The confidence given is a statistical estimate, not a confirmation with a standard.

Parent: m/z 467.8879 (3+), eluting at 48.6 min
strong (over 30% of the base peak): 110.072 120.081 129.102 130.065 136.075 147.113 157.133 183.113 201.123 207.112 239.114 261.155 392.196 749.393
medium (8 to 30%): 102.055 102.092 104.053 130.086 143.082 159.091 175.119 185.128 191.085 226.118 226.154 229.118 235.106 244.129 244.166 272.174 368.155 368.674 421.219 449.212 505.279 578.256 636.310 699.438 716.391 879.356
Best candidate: EVTHEWDLMNK 0.99
Molecular formula: C61H92N16O20S
Monoisotopic mass: 1400.6395 Da
Error: +1.7 ppm
Explained intensity: 41%
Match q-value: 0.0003
Precursor neutral mass: 1400.642 Da
Labelled peaks: [(102.055, "a1+"), (104.053, "imm M"), (110.072, "imm H"), (129.102, "y1-H2O+"), (130.086, "y1-NH3+"), (147.113, "y1+"), (159.091, "imm W"), (201.123, "a2+"), (229.118, "b2+"), (244.129, "y2-NH3+"), (261.155, "y2+"), (368.155, "int. THE"), (392.196, "y3+"), (449.212, "b4-H2O+"), (505.279, "y4+"), (578.256, "b5-H2O+"), (879.356, "b7-H2O+")]

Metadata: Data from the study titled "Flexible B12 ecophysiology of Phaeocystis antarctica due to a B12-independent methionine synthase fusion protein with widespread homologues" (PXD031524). The sample analysed here came from Phaeocystis antarctica. The sample was digested using trypsin. Spectra were acquired on Q Exactive.